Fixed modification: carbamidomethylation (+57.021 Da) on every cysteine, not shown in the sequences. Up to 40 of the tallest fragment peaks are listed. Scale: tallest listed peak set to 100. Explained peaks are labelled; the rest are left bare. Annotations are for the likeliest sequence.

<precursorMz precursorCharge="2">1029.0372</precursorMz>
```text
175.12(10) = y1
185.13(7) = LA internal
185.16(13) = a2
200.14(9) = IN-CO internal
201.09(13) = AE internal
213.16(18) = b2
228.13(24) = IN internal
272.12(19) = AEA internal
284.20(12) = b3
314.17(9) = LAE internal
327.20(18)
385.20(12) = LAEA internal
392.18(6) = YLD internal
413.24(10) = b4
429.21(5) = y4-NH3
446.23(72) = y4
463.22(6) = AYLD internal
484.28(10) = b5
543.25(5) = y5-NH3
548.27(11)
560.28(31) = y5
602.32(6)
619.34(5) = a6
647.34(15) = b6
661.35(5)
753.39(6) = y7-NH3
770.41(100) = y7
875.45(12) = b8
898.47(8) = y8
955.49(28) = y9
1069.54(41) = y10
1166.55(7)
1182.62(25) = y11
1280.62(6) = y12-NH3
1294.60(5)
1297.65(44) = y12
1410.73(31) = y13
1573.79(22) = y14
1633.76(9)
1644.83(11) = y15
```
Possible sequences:
1) VLAEAYLDINGQPINPSSR [secure, 99%]
Mods: none; Chemical formula: C90H145N25O30; Monoisotopic mass: 2056.0589 Da; Backbone bonds with an ion: 14 of 18; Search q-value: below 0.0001; Protein: Vacuolar proton pump subunit B (PHATRDRAFT_24978, B7FQQ8); Organism: Phaeodactylum tricornutum

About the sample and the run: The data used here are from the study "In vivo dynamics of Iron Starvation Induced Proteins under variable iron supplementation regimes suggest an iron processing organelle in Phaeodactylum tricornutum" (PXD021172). Sampled organism(s): Phaeodactylum tricornutum. Cells grown in Mf medium, then 3 days iron-deficient ± 1 µM Ga(III)-DFCH; sonication with digitonin, acetone precipitation, trypsin digestion, ZipTip desalting; nanoLC C18 50 cm, 2 h gradient, Q Exactive Plus, HCD Top20 DDA. Recorded for this sample: material: cells. The sample was digested using trypsin. Spectra were acquired on Q Exactive Plus.